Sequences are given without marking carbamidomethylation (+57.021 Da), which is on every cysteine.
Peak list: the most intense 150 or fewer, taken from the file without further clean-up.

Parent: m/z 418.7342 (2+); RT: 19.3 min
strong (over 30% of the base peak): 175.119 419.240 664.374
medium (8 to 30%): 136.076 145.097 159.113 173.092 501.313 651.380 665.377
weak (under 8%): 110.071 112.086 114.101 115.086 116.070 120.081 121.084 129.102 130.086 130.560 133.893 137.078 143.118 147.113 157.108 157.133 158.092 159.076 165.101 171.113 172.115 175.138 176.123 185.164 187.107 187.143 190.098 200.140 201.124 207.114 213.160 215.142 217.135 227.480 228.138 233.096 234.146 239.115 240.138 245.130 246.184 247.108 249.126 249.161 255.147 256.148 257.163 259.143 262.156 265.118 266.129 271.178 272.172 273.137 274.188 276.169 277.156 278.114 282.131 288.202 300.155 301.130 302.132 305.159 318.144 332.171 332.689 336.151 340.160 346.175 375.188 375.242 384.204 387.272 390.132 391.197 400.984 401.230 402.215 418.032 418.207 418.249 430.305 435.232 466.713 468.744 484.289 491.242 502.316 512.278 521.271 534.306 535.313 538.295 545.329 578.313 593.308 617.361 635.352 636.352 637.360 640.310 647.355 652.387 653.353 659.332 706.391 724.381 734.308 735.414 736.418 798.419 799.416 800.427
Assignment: TAYNLVR, confident, 99%
PTMs: none
Chemical formula: C37H61N11O11
Theoretical neutral mass: 835.4552 Da
Precursor mass error: -1.6 ppm
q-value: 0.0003
Protein's organism: Bos taurus
Neutral mass: 835.454 Da
Annotated peaks: 112.086 -> imm. R-NH3; 136.076 -> imm. Y; 137.078 -> imm. Y M+1; 145.097 -> a2; 157.108 -> y1-H2O; 158.092 -> y1-NH3; 173.092 -> b2; 175.119 -> y1; 176.123 -> y1 M+1; 185.164 -> internal-LV-CO; 213.160 -> internal-LV; 257.163 -> y2-NH3; 274.188 -> y2; 278.114 -> internal-YN; 318.144 -> b3-H2O; 332.689 -> y5^2+; 336.151 -> b3; 387.272 -> y3; 391.197 -> internal-YNL; 484.289 -> y4-NH3; 501.313 -> y4; 502.316 -> y4 M+1; 647.355 -> y5-NH3; 664.374 -> y5; 665.377 -> y5 M+1; 735.414 -> y6; 736.418 -> y6 M+1

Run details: Species: Bos taurus. Experimental condition: strain: Holstein; material: rumen epithelium. Proteins were cut into peptides with trypsin. Measured on Q Exactive HF (HCD).